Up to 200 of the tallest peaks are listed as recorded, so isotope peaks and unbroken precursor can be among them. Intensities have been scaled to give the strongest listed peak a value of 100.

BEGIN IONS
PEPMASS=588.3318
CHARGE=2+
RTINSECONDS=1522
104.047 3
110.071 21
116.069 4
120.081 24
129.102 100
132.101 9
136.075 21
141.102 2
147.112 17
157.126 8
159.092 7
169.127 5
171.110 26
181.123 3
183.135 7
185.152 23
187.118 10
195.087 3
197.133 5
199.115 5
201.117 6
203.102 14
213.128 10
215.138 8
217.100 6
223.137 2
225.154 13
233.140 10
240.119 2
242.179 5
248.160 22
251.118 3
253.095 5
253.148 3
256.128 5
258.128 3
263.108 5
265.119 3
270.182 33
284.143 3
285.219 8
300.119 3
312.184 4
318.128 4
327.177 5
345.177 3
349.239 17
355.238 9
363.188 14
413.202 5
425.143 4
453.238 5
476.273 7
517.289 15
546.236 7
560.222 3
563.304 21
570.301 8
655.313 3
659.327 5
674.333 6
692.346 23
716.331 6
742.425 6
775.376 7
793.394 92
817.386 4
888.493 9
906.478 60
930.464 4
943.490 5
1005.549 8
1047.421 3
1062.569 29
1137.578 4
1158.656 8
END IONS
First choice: LGVITESIDTK
How sure: 0.99
Other candidates: none in contention
PTMs: none | Formula: C51H90N12O19 | Calculated monoisotopic mass: 1174.6445 Da | Explained intensity: 54% | Backbone bonds with an ion: 10 of 10 | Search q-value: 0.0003 | Order not shown by the fragments: none
Identified fragments: y1 at 147.112 | y2 at 248.160 | y3 at 363.188 | y4 at 476.273 | y5 at 563.304 | y6 at 692.346 | y7 at 793.394 | y8 at 906.478 | y9 at 1005.549 | y10 at 1062.569 | b2 at 171.110 | b3 at 270.182 | y1-H2O at 129.102 | y3-H2O at 345.177 | y6-H2O at 674.333 | int. IT at 215.138 | int. TES-H2O at 300.119 | int. TES at 318.128

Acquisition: Proteolytic enzyme: trypsin.